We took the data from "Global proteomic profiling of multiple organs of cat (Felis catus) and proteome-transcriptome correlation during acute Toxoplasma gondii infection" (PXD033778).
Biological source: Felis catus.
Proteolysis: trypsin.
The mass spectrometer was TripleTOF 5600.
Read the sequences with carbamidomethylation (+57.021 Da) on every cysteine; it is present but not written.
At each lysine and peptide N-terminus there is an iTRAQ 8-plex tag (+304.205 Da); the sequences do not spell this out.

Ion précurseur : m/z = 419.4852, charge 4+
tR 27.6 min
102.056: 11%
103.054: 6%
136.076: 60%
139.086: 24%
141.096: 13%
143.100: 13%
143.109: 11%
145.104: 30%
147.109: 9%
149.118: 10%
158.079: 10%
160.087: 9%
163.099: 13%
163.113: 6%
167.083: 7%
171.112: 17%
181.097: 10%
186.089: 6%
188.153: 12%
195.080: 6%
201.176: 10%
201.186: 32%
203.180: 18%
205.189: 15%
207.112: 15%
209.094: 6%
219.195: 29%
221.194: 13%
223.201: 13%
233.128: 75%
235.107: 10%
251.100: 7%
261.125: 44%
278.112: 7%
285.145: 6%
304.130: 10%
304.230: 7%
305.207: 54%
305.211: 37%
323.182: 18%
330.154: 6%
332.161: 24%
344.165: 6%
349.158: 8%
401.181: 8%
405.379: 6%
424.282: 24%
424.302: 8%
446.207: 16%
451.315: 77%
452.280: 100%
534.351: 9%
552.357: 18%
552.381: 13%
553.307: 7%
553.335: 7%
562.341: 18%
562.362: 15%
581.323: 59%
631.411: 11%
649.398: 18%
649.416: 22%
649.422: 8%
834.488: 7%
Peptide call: FEPYANPTK
Chance of being right: 0.99
Modified residues: only the fixed ones
Intensity explained: 39%
Bonds covered: 6 of 8
Precursor neutral mass: 1673.912 Da
Annotated peaks: imm E = 102.056 | imm Y = 136.076 | tag ion = 305.211 | int PYA = 332.161 | a1 = 424.282 | y1 = 451.315 | b1 = 452.280 | y2-H2O = 534.351 | y2 = 552.357 | a2 = 553.335 | b2 = 581.323 | y3-H2O = 631.411 | y3 = 649.416 | y5 = 834.488